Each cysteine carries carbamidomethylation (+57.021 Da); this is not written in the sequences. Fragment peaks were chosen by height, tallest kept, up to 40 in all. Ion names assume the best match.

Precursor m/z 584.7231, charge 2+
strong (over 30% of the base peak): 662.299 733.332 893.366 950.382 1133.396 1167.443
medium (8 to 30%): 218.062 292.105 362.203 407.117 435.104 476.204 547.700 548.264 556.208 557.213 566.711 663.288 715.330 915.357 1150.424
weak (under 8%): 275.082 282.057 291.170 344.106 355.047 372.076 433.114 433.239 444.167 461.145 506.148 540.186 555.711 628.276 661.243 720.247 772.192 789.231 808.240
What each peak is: [(291.170, "y3"), (362.203, "y4"), (433.239, "y5"), (548.264, "y6"), (662.299, "y7"), (893.366, "y9"), (950.382, "y10"), (555.711, "y11^2"), (218.062, "b2"), (275.082, "b3"), (435.104, "b4"), (506.148, "b5"), (715.330, "y8-H2O"), (789.231, "b8-NH3"), (407.117, "a4"), (1167.443, "precursor"), (461.145, "int(CAND)"), (556.208, "y11^2 isotope")]
Candidate: GCGCANDAASGK picked at isotope +1, probability 85% or GCGCAN(+0.98)DAASGK, probability 5%
A deamidated peptide is hard to tell from a heavier isotope of the unmodified one.
PTMs: only the fixed ones
Molecular formula: C42H70N16O19S2
Theoretical neutral mass: 1166.4445 Da
Bond coverage: 9 of 11
Residues the ladder does not order: S10-K12

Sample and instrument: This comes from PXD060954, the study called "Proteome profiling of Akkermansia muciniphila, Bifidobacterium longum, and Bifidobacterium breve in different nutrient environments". The sample derives from Akkermansia muciniphila ATCC BAA-835. Recorded for this sample: strain: ATCC BAA-835; treatment: monoculture; medium: BHI base medium; material: cell pellet; time: 24 h. Digestion protease: trypsin. Spectrometer: timsTOF Pro.